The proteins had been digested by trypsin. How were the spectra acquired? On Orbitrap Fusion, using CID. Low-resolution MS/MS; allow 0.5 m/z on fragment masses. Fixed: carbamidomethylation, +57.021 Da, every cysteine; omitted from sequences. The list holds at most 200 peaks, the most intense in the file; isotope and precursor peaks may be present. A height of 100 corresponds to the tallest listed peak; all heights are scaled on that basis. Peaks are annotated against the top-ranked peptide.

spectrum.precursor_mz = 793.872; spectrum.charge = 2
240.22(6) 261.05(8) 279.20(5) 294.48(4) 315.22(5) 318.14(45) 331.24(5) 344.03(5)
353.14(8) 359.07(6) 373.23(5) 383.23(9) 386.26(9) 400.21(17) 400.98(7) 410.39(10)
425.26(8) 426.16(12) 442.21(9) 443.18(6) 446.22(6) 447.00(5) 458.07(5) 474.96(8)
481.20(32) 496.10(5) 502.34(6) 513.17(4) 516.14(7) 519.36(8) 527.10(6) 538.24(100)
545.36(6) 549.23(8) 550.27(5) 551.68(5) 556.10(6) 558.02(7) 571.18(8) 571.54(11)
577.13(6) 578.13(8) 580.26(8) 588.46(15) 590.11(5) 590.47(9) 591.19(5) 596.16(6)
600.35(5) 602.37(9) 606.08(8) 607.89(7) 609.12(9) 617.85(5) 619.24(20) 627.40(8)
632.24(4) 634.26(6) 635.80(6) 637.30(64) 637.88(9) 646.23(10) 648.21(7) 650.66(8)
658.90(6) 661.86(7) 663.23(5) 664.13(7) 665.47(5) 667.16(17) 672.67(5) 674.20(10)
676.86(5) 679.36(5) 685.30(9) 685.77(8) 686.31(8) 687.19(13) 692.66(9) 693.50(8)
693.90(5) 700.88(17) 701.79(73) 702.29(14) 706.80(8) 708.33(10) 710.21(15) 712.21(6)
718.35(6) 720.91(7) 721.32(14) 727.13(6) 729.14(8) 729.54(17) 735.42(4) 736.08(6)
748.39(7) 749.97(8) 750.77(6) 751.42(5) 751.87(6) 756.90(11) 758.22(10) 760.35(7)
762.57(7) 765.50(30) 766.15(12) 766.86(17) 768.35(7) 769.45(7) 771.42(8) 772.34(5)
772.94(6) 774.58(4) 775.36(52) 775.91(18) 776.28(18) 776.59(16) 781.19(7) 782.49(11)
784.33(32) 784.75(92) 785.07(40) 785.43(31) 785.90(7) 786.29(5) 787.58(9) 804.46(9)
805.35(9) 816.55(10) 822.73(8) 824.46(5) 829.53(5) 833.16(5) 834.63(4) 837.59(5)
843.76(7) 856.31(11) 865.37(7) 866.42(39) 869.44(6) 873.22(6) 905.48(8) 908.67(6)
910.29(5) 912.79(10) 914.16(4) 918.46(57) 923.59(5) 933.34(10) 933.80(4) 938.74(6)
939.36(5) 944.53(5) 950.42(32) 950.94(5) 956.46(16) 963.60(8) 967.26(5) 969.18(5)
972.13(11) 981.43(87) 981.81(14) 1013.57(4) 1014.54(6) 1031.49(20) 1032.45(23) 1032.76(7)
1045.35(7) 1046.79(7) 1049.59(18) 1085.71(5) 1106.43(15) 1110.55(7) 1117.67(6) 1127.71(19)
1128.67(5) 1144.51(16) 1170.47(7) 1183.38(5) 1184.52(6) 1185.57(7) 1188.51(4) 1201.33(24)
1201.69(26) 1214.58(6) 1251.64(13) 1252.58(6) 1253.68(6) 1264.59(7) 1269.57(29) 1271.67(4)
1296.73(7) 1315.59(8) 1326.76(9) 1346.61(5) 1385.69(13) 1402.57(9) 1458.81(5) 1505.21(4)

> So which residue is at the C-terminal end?
Lysine (K).

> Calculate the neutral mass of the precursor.
Using (m/z − 1.00728) × 2, the mass is 1585.729 Da.

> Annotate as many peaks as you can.
- 261.05: y3+
- 318.14: y4+
- 481.20: y5+
- 538.24: y6+
- 637.30: y7+
- 765.50: y8+
- 383.23: y8++
- 866.42: y9+
- 981.43: y10+
- 1144.51: y11+
- 1315.59: y13+
- 1402.57: y14+
- 701.79: y14++
- 386.26: b4+
- 721.32: b7+
- 950.42: b9+
- 1049.59: b10+
- 1106.43: b11+
- 1269.57: b12+
- 619.24: y7-H2O+
- 748.39: y8-NH3+
- 1184.52: y12-NH3+
- 425.26: b5-H2O+
- 426.16: b5-NH3+
- 805.35: b8-NH3+
- 933.34: b9-NH3+
- 1031.49: b10-H2O+
- 1032.45: b10-NH3+
- 1251.64: b12-H2O+
- 784.75: precursor-H2O++

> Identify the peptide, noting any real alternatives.
ALSNGYDTQVGYGGGK (confidence 0.99)

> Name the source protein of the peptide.
Bile salt export pump (AB1Y20_017390, A0AB34JN13), residues 641 to 656.

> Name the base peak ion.
The ion observed at m/z 538.24 is y6+. It represents the last 6 residues (GYGGGK), charge 1+.

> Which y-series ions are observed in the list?
y3, y4, y5, y6, y7, y8, y9, y10, y11, y13 and y14.